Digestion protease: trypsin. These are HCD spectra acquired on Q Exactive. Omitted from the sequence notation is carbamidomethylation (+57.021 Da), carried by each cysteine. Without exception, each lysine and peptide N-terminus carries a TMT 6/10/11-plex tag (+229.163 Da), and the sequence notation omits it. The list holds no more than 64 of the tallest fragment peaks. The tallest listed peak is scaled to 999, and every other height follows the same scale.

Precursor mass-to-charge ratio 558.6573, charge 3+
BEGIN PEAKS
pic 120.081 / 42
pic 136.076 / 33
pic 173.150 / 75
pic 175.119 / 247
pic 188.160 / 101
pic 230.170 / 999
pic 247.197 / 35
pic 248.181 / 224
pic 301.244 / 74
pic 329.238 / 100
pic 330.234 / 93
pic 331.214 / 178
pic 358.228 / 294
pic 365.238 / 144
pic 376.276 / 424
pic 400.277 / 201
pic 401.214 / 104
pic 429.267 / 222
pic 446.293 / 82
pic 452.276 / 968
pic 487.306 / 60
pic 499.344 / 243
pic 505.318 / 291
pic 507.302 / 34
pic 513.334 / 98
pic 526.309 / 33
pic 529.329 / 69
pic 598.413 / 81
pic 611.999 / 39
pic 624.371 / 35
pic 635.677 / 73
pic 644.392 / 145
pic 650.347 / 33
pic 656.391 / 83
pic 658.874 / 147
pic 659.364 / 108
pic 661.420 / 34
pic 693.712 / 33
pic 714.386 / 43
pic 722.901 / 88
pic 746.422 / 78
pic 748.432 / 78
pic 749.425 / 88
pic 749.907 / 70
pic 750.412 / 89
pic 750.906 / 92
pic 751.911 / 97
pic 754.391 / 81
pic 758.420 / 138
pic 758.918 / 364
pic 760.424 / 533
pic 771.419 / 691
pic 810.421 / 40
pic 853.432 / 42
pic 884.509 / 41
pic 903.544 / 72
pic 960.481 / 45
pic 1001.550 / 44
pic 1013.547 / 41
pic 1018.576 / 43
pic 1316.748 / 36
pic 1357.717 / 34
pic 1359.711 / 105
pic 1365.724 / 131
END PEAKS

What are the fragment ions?
tag ion at 230.170 | a1 at 330.234 | y3^2 at 331.214 | b1 at 358.228 | y1 at 376.276 | b2 at 429.267 | y5^2 at 452.276 | y2-18 at 487.306 | y2 at 505.318 | a3 at 529.329 | y3-17 at 644.392 | b4 at 656.391 | y9^2 at 658.874 | y3 at 661.420 | b5-17 at 754.391 | b5 at 771.419 | b6 at 884.509 | y5 at 903.544 | y6-17 at 1001.550 | b7 at 1013.547 | y6 at 1018.576 | y9 at 1316.748

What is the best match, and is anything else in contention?
QAQVDLEREK - high, 99%